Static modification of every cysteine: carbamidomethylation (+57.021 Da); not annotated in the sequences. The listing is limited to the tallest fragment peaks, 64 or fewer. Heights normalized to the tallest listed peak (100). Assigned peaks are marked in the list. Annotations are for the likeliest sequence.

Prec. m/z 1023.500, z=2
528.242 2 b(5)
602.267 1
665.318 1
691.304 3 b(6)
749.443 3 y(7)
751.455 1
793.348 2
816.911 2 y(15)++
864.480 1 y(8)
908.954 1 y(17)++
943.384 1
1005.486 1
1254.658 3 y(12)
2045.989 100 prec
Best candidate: NDIANYTTTTSDHGPVIAR (confidence 0.90)
Modifications: none
Chemical formula: C86H136N26O32
Calculated mass: 2044.9814 Da
Protein's organism: Flavobacterium johnsoniae
Observed mass: 2044.985 Da
Order taken from the database: N1-D2, I3-A4, T8-S11, H13-R19

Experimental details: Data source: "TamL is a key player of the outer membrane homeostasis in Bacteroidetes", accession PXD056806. The sample analysed here came from Flavobacterium johnsoniae. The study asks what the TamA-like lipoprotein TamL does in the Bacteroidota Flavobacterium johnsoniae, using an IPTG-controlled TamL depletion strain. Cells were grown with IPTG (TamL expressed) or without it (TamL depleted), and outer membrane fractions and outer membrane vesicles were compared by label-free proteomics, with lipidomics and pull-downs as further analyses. The sample: medium: CYE medium. The proteins had been digested by trypsin. The measurements were made on timsTOF Pro.